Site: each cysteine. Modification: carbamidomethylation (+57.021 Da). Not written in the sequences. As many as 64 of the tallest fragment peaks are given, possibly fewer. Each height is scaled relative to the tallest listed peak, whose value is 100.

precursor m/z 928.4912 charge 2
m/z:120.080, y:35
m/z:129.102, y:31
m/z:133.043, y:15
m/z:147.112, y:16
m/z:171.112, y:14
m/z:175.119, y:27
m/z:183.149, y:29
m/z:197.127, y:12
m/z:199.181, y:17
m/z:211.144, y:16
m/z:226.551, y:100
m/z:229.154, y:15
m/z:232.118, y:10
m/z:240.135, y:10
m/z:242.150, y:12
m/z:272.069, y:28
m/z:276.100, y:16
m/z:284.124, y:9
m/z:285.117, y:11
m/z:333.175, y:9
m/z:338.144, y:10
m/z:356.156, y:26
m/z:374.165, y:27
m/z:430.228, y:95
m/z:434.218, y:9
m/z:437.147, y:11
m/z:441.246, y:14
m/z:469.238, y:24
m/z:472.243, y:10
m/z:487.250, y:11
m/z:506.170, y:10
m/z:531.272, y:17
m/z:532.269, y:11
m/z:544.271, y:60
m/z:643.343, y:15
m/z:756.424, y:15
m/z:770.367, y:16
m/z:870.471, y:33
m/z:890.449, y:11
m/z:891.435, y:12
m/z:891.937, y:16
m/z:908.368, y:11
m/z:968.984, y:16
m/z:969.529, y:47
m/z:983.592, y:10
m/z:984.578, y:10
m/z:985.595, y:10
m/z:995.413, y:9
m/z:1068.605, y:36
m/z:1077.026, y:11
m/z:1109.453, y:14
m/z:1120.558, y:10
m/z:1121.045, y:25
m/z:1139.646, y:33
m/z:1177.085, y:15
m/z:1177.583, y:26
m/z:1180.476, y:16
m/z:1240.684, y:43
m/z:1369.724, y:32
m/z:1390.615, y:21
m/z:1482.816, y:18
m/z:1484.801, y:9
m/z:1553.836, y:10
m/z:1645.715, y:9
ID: SGTGALETAVVNLVNPGEK
Match confidence: firm, 99%
Lower-ranked matches: none found
Mods: none
Precursor mass error: -0.5 ppm
Explained intensity: 49%
Bond coverage: 14 of 18
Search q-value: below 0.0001
Protein match: Serine-pyruvate aminotransferase/archaeal aspartate aminotransferase (Ferpe_0342, H9UAE0)
Residues: 62-80
Taxon: Fervidobacterium pennivorans
Order not shown by the fragments: S1-G4, G17-E18
Identified fragments:
y(1)-H2O	129.102
y(1)	147.112
AV internal	171.112
GAL internal	242.150
PGE internal	284.124
b(4)-H2O	285.117
y(3)	333.175
b(5)-H2O	356.156
b(5)	374.165
y(4)	430.228
NLVN internal	441.246
b(6)-H2O	469.238
b(6)	487.250
y(5)	544.271
y(6)	643.343
y(7)	756.424
b(9)-H2O	770.367
y(8)	870.471
y(9)	969.529
y(10)	1068.605
y(11)	1139.646
y(12)	1240.684
y(13)	1369.724
y(14)	1482.816
y(15)	1553.836

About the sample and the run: Organism: Fervidobacterium pennivorans DSM 9078. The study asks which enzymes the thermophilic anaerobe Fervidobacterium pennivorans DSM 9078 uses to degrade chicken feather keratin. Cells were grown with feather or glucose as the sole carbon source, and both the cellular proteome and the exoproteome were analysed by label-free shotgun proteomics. Sample conditions: strain: DSM 9078; genome: CP003260. The protein sample was treated with trypsin for digestion. Acquisition was done on Orbitrap Exploris 480.